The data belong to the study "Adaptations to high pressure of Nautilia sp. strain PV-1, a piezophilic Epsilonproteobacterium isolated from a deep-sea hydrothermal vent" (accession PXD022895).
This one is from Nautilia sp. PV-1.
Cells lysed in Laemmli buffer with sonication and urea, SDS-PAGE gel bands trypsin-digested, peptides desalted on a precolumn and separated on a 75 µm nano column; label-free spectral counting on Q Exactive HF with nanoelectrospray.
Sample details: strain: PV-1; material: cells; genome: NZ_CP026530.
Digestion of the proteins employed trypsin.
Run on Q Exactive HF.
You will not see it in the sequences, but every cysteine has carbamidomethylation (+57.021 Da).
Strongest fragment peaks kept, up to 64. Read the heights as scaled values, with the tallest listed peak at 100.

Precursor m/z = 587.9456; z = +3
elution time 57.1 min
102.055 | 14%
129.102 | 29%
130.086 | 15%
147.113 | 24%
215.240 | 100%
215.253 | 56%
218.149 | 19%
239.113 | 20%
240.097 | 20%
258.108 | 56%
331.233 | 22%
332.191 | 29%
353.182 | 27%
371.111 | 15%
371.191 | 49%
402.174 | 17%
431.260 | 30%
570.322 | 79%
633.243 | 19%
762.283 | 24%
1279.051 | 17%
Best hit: THYCAEVNENLVGQK
Match probability: 99%
Modifications: only the fixed ones; Elemental formula: C74H116N22O26S; Error: -0.1 ppm; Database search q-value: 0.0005
Assignments: 102.055 (immonium E); 129.102 (y(1)-H2O); 130.086 (y(1)-NH3); 147.113 (y(1)); 239.113 (b(2)); 332.191 (y(3)); 402.174 (b(3)); 431.260 (y(4)); 633.243 (b(5)); 762.283 (b(6))